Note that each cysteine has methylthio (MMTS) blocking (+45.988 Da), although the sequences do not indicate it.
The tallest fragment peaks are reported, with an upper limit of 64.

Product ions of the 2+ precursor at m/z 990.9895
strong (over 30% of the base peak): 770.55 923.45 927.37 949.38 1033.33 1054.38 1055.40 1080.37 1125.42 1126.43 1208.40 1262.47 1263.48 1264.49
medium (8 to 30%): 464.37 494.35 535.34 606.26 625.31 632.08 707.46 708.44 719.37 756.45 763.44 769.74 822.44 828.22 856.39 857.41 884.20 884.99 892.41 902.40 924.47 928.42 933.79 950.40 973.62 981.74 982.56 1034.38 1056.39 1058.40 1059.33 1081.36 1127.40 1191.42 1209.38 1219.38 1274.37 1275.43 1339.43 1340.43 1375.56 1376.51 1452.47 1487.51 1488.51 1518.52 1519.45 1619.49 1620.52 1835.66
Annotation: 494.35 y(4), 707.46 y(6) +NV, 822.44 y(7) +D, 923.45 y(8) +T, 1054.38 y(9) +M, 1125.42 y(10) +A, 1262.47 y(11) +H, 1375.56 y(12) +I, 769.74 y(13)++ +Y, 606.26 b(5), 719.37 b(6) +I, 856.39 b(7) +H, 927.37 b(8) +A, 464.37 b(8)++, 1058.40 b(9) +M, 1274.37 b(11) +TD, 1487.51 b(13) +NV, 828.22 a(7), 981.74 parent-H2O++, 708.44 y(6) iso1, 857.41 b(7) iso1, 924.47 y(8) iso1, 928.42 b(8) iso1, 1055.40 y(9) iso1, 1126.43 y(10) iso1, 1275.43 b(11) iso1
Peptide matches:
1. DVLDYIHAMTDNVSFIK, probability 99%
Calculated monoisotopic mass: 1979.9663 Da; Cleavages seen: 9 of 16; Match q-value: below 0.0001; Protein: Gelsolin-like domain-containing protein (BEMITA_LOCUS9293, A0A9P0F3M5); Taxon: Bemisia tabaci; Neutral mass: 1979.964 Da

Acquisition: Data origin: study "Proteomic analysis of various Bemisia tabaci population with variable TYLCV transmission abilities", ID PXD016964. Species: Bemisia tabaci. Conditions of this sample: material: whole adult insects; medium: cotton seedlings. The protease here was trypsin. Instrument of acquisition: LTQ Orbitrap Velos. Fragment m/z values are accurate only to about 0.5.